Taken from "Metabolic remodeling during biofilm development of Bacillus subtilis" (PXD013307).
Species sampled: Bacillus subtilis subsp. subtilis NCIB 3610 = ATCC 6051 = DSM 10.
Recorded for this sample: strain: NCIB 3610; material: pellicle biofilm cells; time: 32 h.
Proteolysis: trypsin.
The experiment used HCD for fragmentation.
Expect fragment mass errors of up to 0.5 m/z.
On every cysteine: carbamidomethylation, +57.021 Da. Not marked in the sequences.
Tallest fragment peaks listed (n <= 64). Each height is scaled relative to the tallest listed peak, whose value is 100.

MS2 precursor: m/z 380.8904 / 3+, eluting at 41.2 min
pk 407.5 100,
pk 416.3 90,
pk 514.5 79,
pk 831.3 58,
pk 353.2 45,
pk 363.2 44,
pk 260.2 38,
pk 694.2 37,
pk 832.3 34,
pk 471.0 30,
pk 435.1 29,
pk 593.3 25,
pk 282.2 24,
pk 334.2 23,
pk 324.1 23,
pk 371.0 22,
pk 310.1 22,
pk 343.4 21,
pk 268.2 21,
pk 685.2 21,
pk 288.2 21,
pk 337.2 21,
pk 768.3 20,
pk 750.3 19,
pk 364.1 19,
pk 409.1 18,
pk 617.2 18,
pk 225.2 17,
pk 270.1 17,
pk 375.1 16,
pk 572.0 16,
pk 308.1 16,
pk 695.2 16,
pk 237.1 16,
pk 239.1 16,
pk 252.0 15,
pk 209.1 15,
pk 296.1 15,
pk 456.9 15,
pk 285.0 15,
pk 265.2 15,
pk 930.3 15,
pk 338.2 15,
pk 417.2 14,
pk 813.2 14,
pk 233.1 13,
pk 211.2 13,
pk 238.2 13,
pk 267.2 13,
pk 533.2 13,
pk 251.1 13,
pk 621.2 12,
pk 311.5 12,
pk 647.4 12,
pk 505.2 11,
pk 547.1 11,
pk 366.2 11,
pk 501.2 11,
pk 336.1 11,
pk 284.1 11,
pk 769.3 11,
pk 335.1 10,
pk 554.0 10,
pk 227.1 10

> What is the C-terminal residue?
That is lysine (K).

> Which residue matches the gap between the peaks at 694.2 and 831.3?
Subtraction gives 137.1, which matches the residue mass of histidine (H) (137.1).

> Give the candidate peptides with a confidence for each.
IPVHTWFIK
Estimated confidence: 0.99
Could also be: nothing close

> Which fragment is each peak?
260.2 -> y2, 282.2 -> a3, 310.1 -> b3, 375.1 -> precursor-H2O^3, 407.5 -> y3 or y6-H2O^2, 416.3 -> y6^2, 514.5 -> y8^2, 593.3 -> y4, 694.2 -> y5, 695.2 -> y5 M+1, 831.3 -> y6, 832.3 -> y6 M+1, 930.3 -> y7